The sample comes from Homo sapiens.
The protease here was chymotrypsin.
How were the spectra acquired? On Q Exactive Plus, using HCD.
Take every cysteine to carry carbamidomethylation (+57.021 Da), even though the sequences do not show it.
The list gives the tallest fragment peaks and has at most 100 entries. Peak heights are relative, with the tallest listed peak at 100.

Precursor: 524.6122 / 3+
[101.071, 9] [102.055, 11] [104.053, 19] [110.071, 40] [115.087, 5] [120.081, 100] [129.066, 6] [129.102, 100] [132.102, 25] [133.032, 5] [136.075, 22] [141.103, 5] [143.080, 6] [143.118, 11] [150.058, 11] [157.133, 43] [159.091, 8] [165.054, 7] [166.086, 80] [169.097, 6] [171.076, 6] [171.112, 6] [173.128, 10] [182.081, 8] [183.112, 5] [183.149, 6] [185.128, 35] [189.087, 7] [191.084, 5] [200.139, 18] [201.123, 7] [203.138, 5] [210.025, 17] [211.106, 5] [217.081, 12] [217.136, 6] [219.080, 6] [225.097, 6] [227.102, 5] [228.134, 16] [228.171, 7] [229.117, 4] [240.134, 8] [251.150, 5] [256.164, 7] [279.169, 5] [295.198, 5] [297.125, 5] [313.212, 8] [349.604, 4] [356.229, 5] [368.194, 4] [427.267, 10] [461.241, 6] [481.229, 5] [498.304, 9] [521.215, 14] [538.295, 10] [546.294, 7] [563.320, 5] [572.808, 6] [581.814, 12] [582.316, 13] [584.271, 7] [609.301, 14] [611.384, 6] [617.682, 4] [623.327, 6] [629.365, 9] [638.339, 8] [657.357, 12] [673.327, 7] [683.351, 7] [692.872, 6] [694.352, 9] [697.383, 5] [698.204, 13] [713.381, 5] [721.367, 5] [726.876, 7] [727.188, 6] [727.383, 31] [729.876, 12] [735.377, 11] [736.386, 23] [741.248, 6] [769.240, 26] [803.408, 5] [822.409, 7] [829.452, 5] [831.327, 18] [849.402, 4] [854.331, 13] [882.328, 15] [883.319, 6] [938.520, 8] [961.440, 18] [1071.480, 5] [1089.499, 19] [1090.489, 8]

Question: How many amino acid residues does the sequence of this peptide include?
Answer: Residue count: 15.

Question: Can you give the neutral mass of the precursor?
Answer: 1570.815 Da [(m/z − 1.00728) × 3].

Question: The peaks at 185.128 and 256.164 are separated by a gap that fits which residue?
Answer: A residue mass of 71.037, that of alanine (A), matches the observed gap of 71.036.

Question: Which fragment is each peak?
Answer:
166.086	y1 +F
297.125	y2 +M
521.215	y4 +HS
961.440	y8
481.229	y8^2
1089.499	y10 +GA
609.301	y11^2 +K
694.352	y13^2 +AV
729.876	y14^2 +A
185.128	b2 +IA
256.164	b3 +A
611.384	b7
938.520	b10 +PET
1071.480	y10-18
157.133	a2
228.171	a3
356.229	int(AVKG)
102.055	imm E
104.053	imm M
110.071	imm H
120.081	imm F

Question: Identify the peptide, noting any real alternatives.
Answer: IAAVKGAPETLHSMF (0.99)